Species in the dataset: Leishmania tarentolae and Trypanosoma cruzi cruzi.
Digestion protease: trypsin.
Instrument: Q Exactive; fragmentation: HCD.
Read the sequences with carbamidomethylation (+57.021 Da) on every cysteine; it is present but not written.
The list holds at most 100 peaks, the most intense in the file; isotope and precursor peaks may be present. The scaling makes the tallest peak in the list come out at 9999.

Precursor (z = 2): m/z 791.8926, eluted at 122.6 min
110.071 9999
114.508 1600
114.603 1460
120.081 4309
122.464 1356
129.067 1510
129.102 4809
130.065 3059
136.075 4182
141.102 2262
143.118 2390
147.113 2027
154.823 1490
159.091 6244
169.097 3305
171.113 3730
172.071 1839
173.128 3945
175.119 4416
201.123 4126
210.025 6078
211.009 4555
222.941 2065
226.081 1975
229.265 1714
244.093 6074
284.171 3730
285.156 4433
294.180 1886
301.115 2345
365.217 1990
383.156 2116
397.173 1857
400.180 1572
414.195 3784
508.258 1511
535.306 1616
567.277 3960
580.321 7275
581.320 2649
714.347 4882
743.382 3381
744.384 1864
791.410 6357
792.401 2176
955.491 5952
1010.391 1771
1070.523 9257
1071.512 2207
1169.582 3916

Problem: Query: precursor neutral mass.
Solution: Taking the proton mass 1.00728 off the m/z and then multiplying by 2 gives 1581.771 Da.

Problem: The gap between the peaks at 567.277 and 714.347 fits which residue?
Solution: The step is 147.070; phenylalanine (F) has residue mass 147.068 and matches it.

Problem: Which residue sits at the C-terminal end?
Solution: K = lysine.

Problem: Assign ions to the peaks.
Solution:
imm(F): 120.081
y1-H2O: 129.102
a2: 143.118
y1: 147.113
b2: 171.113
internal DGA: 244.093
b3: 285.156
y2: 294.180
internal GNE: 301.115
b4-NH3: 397.173
internal GNEV: 400.180
b4: 414.195
y5: 567.277
y6: 714.347
y9: 955.491
y10: 1070.523
y11: 1169.582

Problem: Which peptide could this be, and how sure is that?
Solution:
- LGNEVDGAIFGSEFK [0.99]